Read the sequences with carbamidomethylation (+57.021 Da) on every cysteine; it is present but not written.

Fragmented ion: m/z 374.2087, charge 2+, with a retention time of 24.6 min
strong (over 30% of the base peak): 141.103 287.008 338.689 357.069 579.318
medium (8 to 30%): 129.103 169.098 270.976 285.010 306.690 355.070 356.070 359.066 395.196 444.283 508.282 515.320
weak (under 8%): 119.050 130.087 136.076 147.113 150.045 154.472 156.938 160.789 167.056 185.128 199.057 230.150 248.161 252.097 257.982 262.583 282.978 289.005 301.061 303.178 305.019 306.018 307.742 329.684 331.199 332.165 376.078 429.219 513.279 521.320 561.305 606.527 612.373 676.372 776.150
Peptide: APALM[+15.9949]TK
Conf.: 99%
Formula: C32H58N8O10S
Precursor mass error: +4.3 ppm
Precursor neutral mass: 746.403 Da
Residues the ladder does not order: none
Fragment matches: {"147.11": "y1 +K", "248.16": "y2 +T", "395.20": "y3 +M[+15.9949]", "508.28": "y4 +L", "579.32": "y5 +A", "676.37": "y6 +P", "338.69": "y6 2+", "169.10": "b2 +AP", "129.10": "y1-H2O", "130.09": "y1-NH3", "230.15": "y2-H2O", "331.20": "y3-CH4SO", "444.28": "y4-CH4SO", "515.32": "y5-CH4SO", "561.31": "y5-H2O", "612.37": "y6-CH4SO", "306.69": "y6-CH4SO 2+", "329.68": "y6-H2O 2+", "141.10": "a2", "332.17": "int(ALM[+15.9949])", "429.22": "int(PALM[+15.9949])"}

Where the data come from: Source organism: Homo sapiens. The digestion used trypsin. Fragmentation method: HCD.